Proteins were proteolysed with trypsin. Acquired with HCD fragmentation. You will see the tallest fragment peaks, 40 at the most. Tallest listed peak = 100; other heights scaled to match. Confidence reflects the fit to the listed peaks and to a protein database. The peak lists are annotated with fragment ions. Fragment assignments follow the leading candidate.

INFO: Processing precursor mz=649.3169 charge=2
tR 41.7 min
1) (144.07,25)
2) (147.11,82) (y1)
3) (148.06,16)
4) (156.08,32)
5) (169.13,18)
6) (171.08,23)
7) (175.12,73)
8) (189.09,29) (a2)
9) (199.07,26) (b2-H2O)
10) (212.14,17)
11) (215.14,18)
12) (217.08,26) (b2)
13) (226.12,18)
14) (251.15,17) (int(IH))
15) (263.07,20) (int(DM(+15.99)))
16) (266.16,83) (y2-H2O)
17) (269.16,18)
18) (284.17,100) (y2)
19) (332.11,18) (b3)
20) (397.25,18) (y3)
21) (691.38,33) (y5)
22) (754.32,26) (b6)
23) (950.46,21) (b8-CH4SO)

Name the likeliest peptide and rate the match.
DTDM(+15.99)KFFIHK
How sure: very strong, 99%
Other contenders: none